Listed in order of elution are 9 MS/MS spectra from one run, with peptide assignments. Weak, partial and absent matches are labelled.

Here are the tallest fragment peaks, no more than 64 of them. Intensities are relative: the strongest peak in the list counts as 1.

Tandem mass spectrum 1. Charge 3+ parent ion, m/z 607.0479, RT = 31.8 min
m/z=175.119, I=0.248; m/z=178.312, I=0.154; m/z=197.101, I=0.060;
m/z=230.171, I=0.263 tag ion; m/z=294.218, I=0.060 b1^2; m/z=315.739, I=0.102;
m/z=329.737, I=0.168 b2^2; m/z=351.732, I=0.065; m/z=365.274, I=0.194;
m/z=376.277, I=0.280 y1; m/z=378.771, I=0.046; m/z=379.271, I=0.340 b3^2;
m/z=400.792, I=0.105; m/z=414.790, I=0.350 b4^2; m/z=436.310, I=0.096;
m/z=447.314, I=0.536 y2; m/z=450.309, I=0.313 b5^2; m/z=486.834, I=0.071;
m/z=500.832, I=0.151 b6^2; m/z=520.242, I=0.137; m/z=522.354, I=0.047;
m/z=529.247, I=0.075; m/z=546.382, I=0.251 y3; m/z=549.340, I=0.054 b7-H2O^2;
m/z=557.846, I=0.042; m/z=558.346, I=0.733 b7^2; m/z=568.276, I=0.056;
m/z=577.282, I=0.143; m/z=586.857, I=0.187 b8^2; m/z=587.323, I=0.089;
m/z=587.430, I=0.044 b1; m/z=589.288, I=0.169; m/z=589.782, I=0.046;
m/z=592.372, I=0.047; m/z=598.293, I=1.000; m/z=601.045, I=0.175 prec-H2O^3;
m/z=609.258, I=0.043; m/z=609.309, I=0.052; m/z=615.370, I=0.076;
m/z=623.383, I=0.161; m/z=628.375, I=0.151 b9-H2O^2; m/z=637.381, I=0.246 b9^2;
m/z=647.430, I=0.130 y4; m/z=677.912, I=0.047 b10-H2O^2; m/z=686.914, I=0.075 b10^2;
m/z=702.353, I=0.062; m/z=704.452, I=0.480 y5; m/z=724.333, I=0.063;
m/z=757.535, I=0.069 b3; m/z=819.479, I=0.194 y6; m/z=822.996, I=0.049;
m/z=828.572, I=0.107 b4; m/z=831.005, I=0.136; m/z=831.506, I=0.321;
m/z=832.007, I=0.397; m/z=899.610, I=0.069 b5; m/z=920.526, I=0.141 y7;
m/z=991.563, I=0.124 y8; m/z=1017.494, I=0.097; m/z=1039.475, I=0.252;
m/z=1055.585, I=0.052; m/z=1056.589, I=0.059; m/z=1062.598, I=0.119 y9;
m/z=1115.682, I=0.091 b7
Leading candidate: [TMT6plex]-K[TMT6plex]AVAATN[Deamidated]GTVAK[TMT6plex] (99%)

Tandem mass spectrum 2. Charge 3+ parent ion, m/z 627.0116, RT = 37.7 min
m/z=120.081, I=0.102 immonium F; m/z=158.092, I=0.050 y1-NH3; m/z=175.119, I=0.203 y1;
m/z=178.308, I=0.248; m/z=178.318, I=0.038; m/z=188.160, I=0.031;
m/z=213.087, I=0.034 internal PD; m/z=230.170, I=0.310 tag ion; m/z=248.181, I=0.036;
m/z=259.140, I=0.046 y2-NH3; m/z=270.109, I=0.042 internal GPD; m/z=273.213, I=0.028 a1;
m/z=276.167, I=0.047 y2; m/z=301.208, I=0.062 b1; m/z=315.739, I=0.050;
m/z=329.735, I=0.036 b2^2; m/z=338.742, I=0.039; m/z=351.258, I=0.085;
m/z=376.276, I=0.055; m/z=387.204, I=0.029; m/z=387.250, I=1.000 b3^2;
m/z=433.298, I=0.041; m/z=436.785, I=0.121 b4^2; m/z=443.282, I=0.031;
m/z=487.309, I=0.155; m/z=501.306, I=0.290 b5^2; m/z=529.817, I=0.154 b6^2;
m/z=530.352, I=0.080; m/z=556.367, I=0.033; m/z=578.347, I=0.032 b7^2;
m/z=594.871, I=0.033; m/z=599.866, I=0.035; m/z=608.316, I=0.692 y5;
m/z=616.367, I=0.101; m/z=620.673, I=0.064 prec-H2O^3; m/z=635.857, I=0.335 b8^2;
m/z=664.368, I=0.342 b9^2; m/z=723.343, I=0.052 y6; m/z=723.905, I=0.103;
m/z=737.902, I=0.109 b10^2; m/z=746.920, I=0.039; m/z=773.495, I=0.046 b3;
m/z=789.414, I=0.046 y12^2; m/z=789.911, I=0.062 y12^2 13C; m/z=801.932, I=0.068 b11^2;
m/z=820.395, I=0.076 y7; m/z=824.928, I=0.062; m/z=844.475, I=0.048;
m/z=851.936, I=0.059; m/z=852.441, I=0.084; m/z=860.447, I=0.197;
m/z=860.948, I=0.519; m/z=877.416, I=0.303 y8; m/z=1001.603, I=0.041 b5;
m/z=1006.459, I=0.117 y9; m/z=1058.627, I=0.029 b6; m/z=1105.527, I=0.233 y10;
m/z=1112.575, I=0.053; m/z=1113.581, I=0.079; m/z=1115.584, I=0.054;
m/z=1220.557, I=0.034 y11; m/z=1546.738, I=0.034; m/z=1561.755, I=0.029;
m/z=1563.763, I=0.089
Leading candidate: [TMT6plex]-AK[TMT6plex]DVEGPDGFQTR via the M+1 peak (99%)

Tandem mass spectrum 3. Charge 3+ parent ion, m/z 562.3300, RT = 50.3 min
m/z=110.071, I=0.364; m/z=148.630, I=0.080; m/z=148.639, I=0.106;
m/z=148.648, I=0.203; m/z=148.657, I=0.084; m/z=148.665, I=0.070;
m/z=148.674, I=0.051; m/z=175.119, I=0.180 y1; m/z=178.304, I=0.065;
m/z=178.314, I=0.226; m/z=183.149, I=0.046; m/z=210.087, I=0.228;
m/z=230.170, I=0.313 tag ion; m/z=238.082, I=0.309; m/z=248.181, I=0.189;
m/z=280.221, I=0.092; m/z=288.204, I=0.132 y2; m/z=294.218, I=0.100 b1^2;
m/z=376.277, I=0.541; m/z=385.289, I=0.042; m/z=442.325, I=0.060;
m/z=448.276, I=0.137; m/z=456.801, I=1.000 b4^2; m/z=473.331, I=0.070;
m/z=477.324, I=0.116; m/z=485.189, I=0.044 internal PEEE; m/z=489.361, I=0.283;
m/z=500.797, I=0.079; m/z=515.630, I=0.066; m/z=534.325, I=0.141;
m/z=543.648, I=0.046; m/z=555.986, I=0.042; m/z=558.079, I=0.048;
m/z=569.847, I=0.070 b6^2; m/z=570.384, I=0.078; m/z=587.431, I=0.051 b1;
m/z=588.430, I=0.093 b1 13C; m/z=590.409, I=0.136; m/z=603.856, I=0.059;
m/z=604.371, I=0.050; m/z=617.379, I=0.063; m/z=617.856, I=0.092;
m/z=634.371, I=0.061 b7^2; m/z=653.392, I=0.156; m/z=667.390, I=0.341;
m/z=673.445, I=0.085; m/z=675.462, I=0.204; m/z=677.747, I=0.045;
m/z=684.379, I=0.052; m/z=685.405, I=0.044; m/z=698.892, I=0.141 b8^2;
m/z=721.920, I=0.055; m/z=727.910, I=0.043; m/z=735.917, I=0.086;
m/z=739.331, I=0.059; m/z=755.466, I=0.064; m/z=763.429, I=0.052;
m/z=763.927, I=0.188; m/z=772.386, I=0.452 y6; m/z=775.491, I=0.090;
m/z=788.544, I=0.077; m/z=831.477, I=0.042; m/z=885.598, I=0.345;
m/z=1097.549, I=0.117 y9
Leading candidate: [TMT6plex]-K[TMT6plex]PIDPEEELR via the M+1 peak (99%)

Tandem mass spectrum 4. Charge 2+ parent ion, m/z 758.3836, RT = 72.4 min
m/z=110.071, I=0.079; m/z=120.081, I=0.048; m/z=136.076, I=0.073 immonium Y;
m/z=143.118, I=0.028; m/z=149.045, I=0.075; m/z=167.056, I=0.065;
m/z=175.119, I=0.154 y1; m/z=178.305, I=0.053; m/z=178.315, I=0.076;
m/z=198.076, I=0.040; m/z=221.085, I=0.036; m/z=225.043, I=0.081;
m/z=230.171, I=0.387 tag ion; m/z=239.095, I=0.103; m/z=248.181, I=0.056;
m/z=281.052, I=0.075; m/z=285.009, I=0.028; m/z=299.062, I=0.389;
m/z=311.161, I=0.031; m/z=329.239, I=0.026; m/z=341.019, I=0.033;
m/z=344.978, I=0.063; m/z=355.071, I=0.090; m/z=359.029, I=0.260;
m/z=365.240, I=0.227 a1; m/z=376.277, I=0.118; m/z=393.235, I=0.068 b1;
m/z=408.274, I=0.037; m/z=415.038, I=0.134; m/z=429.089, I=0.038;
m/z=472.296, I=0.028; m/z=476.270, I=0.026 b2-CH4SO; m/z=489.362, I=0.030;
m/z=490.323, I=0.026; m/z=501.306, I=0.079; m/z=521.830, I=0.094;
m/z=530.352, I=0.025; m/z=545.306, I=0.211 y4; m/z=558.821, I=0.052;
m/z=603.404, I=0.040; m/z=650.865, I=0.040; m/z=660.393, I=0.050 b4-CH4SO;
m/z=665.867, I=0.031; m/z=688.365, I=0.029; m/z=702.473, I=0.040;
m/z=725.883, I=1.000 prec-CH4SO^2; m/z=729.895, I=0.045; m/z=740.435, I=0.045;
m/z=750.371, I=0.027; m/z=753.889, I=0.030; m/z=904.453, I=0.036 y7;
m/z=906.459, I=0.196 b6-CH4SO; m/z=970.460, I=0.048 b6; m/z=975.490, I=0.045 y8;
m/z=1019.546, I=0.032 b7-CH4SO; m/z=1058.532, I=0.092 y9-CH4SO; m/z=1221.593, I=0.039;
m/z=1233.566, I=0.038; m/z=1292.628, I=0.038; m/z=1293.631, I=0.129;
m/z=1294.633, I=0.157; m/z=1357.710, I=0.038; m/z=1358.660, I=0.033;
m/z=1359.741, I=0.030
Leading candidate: [TMT6plex]-YM[Oxidation]ALMDLQER via the M+1 peak (65%); alternatively something else (35%)

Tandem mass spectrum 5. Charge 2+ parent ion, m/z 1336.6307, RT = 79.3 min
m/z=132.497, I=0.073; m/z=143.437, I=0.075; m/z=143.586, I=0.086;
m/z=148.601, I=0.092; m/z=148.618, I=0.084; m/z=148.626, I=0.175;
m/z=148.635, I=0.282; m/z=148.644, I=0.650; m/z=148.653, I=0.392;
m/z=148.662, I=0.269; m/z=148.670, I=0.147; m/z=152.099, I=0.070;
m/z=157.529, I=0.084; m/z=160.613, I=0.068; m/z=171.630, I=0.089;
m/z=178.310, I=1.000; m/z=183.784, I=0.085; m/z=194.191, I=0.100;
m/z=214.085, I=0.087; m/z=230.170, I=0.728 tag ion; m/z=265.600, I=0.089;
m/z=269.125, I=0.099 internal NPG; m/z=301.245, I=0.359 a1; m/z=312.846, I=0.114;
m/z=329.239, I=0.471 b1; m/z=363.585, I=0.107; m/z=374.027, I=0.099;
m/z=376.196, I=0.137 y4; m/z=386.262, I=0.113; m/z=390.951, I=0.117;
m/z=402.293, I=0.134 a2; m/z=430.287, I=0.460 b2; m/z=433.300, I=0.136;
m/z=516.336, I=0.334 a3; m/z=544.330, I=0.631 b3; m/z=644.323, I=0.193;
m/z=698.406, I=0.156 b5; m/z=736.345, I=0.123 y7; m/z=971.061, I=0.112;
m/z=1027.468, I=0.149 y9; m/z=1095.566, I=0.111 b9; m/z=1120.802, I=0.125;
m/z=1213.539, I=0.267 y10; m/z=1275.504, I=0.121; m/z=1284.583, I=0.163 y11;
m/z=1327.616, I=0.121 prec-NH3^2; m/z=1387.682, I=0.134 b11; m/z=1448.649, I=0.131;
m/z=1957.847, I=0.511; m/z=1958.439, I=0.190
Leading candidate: [TMT6plex]-VTNPGPNGEEYAWYQC[Carbamidomethyl]TVSGGR via the M+1 peak (90%)

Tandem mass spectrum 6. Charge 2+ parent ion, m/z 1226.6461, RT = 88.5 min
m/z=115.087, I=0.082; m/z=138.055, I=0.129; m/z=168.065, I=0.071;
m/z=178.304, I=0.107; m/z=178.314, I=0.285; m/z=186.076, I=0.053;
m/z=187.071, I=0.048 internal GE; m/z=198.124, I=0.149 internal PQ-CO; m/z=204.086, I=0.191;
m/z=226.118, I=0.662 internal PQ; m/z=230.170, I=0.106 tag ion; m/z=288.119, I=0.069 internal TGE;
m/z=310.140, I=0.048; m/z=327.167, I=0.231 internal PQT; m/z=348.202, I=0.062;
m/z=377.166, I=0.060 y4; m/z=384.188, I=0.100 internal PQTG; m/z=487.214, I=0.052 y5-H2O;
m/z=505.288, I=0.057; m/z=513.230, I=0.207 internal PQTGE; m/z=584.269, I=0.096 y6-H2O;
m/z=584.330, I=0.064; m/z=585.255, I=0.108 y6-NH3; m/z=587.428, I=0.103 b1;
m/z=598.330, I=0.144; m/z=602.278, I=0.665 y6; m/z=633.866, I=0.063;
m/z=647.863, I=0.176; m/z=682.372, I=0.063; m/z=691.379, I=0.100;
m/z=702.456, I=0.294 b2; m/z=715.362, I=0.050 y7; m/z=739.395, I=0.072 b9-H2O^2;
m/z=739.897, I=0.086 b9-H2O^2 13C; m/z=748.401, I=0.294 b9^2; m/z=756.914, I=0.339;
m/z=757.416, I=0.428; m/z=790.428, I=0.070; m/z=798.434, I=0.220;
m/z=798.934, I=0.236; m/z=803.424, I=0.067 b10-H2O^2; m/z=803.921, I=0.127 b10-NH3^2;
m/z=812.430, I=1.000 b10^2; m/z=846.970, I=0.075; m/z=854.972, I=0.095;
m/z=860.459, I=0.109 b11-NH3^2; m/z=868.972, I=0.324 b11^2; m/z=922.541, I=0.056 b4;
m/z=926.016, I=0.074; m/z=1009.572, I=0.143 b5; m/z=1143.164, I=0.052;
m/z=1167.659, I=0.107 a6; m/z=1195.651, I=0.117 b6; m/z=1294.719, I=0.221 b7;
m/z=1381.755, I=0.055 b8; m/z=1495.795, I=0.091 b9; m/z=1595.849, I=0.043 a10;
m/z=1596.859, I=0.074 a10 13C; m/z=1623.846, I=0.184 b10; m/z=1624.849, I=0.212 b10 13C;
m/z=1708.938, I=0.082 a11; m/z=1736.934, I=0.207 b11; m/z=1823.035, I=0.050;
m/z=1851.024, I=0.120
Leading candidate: [TMT6plex]-K[TMT6plex]DYGSWVSNQLIPQTGEA via the M+1 peak (90%)

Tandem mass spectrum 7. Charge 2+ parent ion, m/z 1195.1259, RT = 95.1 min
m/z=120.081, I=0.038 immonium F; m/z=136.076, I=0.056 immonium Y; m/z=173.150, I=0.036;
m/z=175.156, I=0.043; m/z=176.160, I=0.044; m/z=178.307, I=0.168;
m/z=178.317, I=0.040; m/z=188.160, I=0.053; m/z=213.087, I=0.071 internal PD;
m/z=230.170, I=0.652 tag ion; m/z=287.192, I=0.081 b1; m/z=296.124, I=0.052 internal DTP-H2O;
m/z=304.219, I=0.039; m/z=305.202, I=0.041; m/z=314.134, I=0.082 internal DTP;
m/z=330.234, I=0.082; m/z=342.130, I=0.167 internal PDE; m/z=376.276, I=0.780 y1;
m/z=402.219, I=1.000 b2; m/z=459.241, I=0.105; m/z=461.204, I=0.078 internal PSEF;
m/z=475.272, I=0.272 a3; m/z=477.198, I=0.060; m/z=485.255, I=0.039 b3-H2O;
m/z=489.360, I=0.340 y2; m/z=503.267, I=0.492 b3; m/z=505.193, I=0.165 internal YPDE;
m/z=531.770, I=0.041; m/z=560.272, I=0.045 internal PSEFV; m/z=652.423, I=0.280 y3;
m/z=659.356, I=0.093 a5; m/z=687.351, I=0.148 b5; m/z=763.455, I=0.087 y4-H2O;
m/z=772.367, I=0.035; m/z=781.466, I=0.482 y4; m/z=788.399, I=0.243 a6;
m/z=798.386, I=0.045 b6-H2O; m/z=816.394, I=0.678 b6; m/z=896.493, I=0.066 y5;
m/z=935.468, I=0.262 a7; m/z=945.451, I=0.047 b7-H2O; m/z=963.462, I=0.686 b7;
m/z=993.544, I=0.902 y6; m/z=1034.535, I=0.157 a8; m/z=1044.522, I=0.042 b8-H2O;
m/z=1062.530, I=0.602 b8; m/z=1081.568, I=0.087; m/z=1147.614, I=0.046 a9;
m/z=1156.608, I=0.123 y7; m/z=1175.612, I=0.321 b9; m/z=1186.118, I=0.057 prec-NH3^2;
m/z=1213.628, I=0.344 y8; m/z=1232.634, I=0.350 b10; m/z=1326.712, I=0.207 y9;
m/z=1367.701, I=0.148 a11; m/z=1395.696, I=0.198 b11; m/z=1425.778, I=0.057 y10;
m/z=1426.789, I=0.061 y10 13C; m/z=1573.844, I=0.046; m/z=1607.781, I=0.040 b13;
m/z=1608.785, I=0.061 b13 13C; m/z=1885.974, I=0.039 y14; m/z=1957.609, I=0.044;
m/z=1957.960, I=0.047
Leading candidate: [TMT6plex]-GDTPSEFVLGYPDEYIK[TMT6plex] via the M+1 peak (99%)

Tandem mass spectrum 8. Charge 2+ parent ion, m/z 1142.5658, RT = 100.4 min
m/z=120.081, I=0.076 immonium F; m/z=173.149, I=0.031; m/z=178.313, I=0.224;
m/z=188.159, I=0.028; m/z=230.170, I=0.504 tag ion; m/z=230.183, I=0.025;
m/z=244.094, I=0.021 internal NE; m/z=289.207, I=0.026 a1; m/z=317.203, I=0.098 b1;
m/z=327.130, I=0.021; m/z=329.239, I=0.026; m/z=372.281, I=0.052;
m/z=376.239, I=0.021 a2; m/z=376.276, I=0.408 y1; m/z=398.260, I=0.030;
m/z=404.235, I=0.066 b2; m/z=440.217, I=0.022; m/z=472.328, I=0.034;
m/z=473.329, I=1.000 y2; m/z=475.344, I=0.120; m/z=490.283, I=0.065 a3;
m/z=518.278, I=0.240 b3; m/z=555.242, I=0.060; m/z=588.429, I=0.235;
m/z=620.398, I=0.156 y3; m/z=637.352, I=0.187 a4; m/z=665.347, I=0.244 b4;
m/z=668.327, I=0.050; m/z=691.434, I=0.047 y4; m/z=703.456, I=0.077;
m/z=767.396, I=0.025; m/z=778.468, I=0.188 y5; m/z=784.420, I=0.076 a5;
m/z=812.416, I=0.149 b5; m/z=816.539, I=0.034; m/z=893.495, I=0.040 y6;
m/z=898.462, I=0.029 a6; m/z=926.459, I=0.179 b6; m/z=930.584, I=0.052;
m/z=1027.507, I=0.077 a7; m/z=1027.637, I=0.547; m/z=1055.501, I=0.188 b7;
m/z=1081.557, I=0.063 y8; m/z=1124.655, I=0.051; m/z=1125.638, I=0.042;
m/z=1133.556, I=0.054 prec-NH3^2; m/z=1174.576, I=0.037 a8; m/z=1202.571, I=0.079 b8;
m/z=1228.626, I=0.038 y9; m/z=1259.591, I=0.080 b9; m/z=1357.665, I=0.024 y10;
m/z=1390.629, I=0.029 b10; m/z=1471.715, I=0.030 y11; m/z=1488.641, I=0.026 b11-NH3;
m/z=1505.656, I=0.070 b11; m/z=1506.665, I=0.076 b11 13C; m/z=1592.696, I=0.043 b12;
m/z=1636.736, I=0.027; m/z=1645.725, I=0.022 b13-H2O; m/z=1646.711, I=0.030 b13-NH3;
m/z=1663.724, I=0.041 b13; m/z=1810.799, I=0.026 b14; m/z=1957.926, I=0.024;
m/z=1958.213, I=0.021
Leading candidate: [TMT6plex]-SSNFFNEFGMDSAFPK[TMT6plex] via the M+1 peak (99%)

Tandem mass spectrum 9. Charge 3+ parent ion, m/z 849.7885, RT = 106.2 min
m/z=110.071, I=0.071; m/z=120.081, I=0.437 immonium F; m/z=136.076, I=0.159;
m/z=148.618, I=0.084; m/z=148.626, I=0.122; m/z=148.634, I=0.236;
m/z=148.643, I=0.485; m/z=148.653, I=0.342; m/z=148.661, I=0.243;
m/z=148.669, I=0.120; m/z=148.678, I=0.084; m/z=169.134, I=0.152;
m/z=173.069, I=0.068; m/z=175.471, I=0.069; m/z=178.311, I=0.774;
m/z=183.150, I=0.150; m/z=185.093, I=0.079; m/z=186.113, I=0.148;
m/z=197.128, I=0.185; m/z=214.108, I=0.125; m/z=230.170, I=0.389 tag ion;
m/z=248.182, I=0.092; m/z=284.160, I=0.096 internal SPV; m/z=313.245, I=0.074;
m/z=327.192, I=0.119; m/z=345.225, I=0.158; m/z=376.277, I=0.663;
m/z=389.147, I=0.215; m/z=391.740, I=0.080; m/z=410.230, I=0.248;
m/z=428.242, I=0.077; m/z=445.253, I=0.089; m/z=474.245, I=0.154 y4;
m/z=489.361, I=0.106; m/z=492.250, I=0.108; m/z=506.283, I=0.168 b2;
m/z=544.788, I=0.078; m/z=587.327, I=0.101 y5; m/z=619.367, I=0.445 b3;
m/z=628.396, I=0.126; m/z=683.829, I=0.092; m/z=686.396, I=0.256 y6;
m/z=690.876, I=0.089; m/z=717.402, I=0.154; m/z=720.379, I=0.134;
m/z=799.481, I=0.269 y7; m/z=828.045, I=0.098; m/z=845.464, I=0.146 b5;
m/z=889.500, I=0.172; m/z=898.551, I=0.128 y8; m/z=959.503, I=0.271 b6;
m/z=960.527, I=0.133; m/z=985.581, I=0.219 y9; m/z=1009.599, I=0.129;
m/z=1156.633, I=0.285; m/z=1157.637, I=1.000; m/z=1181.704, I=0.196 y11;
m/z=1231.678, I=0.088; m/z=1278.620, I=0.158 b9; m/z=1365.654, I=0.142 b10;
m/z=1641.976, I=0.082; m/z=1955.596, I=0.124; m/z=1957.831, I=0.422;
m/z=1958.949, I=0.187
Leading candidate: [TMT6plex]-FELPENFGDSPVSVIVLANNR via the M+1 peak (99%)

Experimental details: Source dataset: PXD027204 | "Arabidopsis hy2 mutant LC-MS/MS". In terms of species, the sample is from Arabidopsis thaliana. Conditions of this sample: strain: Col-4; material: seedlings; genotype: wild type; medium: half-strength Murashige and Skoog, 1% sucrose, agar; fraction: 5. Protein cleavage by trypsin. Acquisition details: instrument Orbitrap Fusion Lumos, fragmentation HCD.